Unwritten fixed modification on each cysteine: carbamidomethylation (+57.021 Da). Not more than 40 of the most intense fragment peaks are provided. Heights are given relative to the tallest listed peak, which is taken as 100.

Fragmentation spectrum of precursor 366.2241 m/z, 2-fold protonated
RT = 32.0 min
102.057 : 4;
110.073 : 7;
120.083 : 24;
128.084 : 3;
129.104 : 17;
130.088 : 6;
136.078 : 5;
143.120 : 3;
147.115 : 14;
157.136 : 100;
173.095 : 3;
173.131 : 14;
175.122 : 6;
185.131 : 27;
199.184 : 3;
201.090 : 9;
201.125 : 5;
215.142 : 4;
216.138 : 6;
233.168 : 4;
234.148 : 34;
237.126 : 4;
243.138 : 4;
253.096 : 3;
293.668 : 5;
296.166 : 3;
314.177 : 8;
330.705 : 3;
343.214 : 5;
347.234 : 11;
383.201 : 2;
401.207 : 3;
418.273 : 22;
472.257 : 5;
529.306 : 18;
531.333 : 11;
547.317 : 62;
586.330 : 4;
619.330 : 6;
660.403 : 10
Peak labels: y1 at 147.115; y2 at 234.148; y3 at 347.234; y4 at 418.273; y5 at 547.317; y6 at 660.403; y6 2+ at 330.705; b2 at 185.131; b3 at 314.177; y1-H2O at 129.104; y1-NH3 at 130.088; y2-H2O at 216.138; y4-NH3 2+ at 201.125; y5-H2O at 529.306; b3-H2O at 296.166; a2 at 157.136; internal-EA-CO at 173.095; internal-EA at 201.090; internal-LE-CO at 215.142; internal-LE at 243.138; internal-EALS at 401.207; immonium E at 102.057
Possible peptides:
1. ALEALSK, probability 99%
PTMs: none
Molecular formula: C32H58N8O11
Monoisotopic mass: 730.4225 Da
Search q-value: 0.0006
Protein: Glutamine synthetase (glnA, A0A1D2LWE1)
Residues: 394-400
Observed mass: 730.434 Da
Stretches of unproven order: none

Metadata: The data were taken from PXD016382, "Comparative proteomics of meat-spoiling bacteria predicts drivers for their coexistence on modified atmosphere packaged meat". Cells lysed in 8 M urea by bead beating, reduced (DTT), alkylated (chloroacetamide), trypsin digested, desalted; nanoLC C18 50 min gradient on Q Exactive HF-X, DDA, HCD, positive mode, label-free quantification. Sample conditions: material: bacterial cells; medium: meat simulation medium; time: exponential growth phase. The digesting enzyme was trypsin. Run on Q Exactive HF-X, fragmented with HCD.